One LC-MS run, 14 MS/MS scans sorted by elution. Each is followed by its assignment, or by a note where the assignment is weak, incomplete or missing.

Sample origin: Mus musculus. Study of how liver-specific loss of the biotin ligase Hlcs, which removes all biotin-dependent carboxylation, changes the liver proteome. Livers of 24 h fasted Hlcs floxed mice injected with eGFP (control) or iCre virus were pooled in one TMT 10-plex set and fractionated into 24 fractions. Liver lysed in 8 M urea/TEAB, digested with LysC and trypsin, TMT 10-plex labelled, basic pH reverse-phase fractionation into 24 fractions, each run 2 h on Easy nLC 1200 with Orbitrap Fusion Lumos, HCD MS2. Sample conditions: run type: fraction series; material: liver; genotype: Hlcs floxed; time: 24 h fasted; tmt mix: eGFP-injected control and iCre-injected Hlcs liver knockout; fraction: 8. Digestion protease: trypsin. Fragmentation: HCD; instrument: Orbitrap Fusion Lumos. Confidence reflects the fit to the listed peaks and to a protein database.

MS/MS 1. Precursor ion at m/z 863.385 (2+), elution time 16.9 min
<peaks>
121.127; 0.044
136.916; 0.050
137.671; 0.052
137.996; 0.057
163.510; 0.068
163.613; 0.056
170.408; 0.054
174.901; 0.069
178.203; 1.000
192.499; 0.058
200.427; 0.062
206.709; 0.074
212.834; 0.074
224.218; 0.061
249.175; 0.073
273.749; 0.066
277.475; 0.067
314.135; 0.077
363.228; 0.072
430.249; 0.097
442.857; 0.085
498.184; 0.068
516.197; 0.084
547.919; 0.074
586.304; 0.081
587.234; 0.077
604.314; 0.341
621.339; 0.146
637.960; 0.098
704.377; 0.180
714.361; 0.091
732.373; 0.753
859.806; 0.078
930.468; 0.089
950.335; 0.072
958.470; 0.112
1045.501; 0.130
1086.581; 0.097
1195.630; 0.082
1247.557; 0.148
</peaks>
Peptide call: [TMT6plex]-EASSQPESSDANTSS
Confidence: 90%
Identified fragments: b2 (430.249); b4 (604.314); b5 (732.373); b7 (958.470); b8 (1045.501); b10 (1247.557); b4-H2O (586.304); b5-H2O (714.361); a5 (704.377); a7 (930.468); int(PES) (314.135); int(PESSD) (516.197); int(PESSDA) (587.234)

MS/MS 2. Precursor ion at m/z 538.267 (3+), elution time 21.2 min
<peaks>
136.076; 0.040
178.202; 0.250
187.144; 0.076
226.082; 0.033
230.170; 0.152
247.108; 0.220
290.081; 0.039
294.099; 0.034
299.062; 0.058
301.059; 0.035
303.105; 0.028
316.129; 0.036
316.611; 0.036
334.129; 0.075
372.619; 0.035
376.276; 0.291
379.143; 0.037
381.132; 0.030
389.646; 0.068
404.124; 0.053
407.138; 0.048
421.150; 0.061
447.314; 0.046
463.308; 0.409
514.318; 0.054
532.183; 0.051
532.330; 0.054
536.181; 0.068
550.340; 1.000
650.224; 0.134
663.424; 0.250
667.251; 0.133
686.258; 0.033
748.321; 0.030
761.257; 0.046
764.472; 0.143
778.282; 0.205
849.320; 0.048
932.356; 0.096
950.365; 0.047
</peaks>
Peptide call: [Acetyl]-TSGTNSSESGLSSK[TMT6plex]
Confidence: 75%
Identified fragments: y1 (376.276); y2 (463.308); y3 (550.340); y4 (663.424); b10 (950.365); y3-H2O (532.330); b10-H2O (932.356); intact tag (230.170)

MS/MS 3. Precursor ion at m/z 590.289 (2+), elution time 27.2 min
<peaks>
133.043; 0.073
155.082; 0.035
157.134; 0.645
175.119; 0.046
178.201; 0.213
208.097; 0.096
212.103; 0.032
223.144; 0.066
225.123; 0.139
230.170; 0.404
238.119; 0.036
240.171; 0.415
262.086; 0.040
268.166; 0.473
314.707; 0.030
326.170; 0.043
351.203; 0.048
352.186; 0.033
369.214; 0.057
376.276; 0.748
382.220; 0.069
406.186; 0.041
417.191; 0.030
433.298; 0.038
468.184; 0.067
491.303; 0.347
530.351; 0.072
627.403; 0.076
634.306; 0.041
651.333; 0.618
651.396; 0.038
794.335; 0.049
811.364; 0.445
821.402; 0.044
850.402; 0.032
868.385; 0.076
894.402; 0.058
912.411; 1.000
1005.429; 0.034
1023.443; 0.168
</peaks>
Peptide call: not identified

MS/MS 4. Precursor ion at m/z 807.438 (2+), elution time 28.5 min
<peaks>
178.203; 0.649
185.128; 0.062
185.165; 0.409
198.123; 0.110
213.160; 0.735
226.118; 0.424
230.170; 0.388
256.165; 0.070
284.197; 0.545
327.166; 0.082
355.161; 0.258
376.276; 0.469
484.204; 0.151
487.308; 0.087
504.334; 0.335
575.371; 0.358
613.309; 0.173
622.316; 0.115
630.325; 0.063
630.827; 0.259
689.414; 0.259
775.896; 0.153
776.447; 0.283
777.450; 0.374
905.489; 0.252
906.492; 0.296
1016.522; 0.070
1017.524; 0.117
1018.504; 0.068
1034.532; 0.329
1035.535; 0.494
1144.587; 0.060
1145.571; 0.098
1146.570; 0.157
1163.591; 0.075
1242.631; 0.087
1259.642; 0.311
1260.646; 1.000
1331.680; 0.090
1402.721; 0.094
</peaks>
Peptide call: not identified

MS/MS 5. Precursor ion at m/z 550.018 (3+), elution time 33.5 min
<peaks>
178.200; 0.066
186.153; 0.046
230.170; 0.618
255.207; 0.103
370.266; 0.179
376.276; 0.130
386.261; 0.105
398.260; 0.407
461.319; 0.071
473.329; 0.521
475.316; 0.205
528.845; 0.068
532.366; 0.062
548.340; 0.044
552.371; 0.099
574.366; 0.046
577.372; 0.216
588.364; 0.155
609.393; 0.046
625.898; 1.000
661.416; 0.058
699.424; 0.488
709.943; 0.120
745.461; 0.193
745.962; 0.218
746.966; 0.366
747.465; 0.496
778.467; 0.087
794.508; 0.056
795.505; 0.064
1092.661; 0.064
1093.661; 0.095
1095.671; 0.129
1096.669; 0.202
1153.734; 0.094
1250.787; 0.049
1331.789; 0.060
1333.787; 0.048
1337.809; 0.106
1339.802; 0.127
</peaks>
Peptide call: [TMT6plex]-PAPPK[TMT6plex]PEPK[TMT6plex]
Confidence: 90%
Identified fragments: y1 (376.276); y2 (473.329); y4 (699.424); y5^2+ (528.845); y6 (1153.734); y6^2+ (577.372); y7 (1250.787); y7^2+ (625.898); y8^2+ (661.416); b2 (398.260); b5^2+ (475.316); b7^2+ (588.364); a2 (370.266); int(PPK[TMT6plex]) (552.371); int(PPK[TMT6plex]PE) (778.467); intact tag (230.170)

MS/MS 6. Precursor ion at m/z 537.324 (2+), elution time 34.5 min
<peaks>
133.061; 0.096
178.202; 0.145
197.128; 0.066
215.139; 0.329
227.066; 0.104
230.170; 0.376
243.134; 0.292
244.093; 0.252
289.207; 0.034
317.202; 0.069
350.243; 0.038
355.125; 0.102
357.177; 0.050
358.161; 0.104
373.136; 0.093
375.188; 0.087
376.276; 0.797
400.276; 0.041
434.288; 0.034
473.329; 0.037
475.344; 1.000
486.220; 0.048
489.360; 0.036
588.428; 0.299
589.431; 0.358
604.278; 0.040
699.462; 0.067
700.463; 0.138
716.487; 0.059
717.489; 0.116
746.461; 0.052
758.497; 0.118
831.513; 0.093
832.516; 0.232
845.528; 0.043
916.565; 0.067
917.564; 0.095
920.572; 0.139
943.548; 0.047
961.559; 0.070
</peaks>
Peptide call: [Acetyl]-DSIAGVLK[TMT6plex]
Confidence: 55%
Identified fragments: y1 (376.276); y2 (489.360); y3 (588.428); y5 (716.487); b3 (358.161); b5 (486.220); y5-NH3 (699.462); b2-H2O (227.066); intact tag (230.170)

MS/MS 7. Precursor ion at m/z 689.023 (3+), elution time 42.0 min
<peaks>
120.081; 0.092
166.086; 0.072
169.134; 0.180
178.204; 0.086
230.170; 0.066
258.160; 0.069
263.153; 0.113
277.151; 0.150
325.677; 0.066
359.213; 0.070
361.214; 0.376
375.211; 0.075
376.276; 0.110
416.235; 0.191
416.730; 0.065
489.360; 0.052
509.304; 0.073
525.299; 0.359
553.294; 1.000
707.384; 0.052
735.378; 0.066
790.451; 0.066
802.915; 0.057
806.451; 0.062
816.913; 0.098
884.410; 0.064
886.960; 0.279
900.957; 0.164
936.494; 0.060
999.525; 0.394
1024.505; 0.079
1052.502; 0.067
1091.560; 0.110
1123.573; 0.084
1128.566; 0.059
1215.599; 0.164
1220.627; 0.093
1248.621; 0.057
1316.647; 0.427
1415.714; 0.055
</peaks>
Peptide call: none found

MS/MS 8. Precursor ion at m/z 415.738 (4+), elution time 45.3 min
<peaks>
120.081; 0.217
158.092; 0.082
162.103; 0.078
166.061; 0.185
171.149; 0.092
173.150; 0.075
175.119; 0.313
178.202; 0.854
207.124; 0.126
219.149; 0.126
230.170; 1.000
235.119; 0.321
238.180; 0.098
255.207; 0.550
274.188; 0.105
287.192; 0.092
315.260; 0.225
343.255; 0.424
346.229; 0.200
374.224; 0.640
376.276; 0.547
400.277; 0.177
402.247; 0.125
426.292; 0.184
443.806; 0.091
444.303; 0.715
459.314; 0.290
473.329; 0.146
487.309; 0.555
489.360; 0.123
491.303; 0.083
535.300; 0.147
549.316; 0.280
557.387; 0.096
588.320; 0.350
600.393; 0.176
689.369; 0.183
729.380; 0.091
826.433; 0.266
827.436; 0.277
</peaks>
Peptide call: [TMT6plex]-GSLLPHPGHNFVR
Confidence: 99%
Identified fragments: y1 (175.119); y2 (274.188); y4 (535.300); y6 (729.380); y7 (826.433); b1 (287.192); b2 (374.224); b3 (487.309); b4 (600.393); y1-NH3 (158.092); a2 (346.229); a3 (459.314); Imm-F (120.081); intact tag (230.170); y7 isotope (827.436)

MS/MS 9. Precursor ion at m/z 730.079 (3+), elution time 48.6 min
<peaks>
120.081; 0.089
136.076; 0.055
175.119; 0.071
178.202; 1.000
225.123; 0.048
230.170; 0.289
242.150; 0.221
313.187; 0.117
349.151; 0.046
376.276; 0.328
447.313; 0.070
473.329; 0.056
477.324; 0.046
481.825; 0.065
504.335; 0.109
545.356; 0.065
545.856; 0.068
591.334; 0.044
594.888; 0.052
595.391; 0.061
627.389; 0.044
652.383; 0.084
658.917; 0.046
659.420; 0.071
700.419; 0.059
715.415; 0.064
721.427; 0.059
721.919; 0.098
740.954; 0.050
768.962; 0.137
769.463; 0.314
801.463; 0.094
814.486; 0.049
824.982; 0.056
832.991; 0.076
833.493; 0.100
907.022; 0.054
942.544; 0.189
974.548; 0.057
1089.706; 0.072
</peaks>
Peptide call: not identified

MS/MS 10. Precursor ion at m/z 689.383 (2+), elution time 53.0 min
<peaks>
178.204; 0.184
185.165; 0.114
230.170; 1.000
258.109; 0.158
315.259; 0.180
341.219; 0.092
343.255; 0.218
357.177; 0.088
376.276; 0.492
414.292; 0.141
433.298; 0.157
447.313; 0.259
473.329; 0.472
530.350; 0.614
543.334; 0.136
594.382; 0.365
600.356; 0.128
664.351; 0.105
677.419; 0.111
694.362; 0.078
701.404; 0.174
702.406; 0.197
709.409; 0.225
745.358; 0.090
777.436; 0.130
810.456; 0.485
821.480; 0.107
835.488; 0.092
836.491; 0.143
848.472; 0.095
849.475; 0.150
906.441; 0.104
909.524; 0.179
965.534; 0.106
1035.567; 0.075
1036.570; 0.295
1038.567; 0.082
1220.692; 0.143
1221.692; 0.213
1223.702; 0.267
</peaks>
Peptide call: not identified

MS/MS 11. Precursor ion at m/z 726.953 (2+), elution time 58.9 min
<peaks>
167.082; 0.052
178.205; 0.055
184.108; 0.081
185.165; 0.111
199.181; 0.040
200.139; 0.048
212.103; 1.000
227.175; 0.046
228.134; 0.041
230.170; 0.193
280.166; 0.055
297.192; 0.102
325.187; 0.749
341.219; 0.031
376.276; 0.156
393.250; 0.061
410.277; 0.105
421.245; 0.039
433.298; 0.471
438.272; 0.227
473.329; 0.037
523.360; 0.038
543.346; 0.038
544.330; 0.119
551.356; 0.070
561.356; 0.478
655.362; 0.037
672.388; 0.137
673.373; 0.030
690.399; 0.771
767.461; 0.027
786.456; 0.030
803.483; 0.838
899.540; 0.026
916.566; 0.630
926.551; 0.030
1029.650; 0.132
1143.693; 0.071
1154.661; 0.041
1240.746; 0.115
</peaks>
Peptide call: unidentified

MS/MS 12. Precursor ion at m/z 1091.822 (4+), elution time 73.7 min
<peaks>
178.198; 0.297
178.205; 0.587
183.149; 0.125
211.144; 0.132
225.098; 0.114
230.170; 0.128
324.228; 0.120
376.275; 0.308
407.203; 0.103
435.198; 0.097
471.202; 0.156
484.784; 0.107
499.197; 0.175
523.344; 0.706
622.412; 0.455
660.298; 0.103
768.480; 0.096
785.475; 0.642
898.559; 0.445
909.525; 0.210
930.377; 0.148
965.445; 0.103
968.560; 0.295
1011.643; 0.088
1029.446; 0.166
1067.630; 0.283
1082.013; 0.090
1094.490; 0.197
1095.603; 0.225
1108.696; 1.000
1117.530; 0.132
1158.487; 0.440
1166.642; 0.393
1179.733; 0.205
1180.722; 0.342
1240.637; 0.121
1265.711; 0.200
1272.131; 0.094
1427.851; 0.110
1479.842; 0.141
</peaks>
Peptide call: no peptide assigned

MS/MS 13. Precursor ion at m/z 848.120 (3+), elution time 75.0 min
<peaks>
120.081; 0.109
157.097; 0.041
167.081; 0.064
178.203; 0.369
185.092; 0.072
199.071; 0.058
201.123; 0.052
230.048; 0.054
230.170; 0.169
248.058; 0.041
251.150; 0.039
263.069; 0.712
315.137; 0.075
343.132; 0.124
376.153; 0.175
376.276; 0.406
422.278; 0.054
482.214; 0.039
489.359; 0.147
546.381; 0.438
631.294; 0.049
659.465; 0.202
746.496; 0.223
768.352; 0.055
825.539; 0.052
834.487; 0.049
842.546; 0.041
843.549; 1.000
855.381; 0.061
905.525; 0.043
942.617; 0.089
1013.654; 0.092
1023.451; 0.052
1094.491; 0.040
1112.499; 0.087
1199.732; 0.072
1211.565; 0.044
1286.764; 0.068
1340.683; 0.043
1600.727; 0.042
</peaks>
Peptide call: none found

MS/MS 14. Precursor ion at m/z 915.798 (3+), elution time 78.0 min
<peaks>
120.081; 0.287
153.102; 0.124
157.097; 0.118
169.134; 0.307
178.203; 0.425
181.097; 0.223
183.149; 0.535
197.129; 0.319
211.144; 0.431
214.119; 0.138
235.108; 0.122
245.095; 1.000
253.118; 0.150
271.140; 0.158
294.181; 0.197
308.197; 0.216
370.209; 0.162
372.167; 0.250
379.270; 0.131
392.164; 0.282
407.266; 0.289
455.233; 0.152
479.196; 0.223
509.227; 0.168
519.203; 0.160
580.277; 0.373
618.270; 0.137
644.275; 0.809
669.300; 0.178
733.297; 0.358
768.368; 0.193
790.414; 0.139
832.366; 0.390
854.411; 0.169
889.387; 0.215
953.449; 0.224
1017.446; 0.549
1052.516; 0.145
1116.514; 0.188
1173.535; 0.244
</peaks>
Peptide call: no peptide assigned